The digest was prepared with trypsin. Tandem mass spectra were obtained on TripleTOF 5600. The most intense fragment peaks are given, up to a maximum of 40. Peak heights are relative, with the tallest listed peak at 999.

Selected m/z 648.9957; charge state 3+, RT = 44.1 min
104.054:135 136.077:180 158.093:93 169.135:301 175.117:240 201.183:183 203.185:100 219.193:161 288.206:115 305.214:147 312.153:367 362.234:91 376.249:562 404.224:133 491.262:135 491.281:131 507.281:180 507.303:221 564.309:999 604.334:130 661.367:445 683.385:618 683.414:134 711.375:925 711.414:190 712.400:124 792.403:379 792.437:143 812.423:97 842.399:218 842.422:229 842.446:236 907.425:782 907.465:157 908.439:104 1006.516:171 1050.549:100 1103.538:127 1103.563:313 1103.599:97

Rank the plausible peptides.
(itraq8)-AMGFMPVDMGSLASAR 0.99

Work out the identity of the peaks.
- Imm-M, 104.054
- y1-NH3, 158.093
- y1, 175.117
- whole tag, 305.214
- int PVD, 312.153
- b1, 376.249
- y4, 404.224
- b2, 507.281
- b3, 564.309
- y6, 604.334
- y7, 661.367
- a4, 683.385
- b4, 711.375
- y8, 792.403
- b5, 842.422
- y9, 907.425
- y10, 1006.516
- y11, 1103.563

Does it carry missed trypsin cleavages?
None present.

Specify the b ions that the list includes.
b1, b2, b3, b4 and b5.

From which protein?
STEAP3 metalloreductase (STEAP3, A0ABI7WLR3), residues 218 to 233.